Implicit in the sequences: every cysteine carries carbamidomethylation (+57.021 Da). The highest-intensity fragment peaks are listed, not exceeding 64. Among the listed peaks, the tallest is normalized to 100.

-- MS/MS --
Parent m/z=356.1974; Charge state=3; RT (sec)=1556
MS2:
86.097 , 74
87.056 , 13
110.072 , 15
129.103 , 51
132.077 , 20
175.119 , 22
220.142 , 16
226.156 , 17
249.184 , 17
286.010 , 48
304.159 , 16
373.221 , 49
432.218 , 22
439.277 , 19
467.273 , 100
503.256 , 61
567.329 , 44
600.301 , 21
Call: AARPAPAQER, probability 99%
Formula: C44H75N17O14 | Theoretical neutral mass: 1065.5679 Da | Mass error: +2.3 ppm | Matched intensity: 42% | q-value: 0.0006 | From protein: Probable peptidoglycan glycosyltransferase FtsW (RAM_32070, A0A9R0P2D6) | Position in protein: 448-457 | Residues the ladder does not order: A1-A5
Ion assignments: 175.119 is y1 | 304.159 is y2 | 432.218 is y3 | 439.277 is a5 | 467.273 is b5 | 503.256 is y4 | 600.301 is y5

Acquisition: The material is from Amycolatopsis mediterranei S699. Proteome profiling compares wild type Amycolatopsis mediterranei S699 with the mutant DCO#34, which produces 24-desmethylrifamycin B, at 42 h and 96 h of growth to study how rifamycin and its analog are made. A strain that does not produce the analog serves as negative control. Experimental condition: material: cells. Cleaved with trypsin. Instrument used: Q Exactive.